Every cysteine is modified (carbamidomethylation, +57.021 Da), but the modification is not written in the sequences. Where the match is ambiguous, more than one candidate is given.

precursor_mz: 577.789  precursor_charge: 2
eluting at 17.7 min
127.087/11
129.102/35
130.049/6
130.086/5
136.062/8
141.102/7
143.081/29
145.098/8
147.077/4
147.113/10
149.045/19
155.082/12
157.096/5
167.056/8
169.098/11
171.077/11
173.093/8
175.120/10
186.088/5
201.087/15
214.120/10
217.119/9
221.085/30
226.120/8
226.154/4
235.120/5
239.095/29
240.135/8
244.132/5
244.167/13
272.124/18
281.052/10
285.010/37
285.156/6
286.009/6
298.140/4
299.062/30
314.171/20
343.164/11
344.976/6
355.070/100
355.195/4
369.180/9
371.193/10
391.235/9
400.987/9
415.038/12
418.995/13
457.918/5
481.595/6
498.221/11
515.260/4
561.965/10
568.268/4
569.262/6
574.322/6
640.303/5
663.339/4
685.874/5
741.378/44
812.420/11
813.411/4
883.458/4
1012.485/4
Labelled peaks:
m/z 147.113: y1+
m/z 244.167: y2+
m/z 883.458: y9+
m/z 201.087: b2+
m/z 272.124: b3+
m/z 369.180: b4+
m/z 498.221: b5+
m/z 569.262: b6+
m/z 640.303: b7+
m/z 129.102: y1-H2O+
m/z 130.086: y1-NH3+
m/z 226.154: y2-H2O+
m/z 173.093: a2+
m/z 244.132: a3+
Best match: EAAPEAAAEAPK (90%)
Mods: none; Molecular formula: C49H79N13O19; Monoisotopic mass: 1153.5615 Da; Bonds covered: 8 of 11; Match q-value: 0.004; Protein match: PH domain-containing protein (SEUCBS140593_000549, A0ABP0AQN6); Position in protein: 244-255; Specificity: one end was not made by the enzyme; Order taken from the database: E1-A2, A8-A10

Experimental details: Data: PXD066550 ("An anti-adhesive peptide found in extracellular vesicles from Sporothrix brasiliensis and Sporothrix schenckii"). Sample from Sporothrix sp. The digest was prepared with trypsin. The measurements used Orbitrap Exploris 480 as the mass spectrometer and HCD for fragmentation.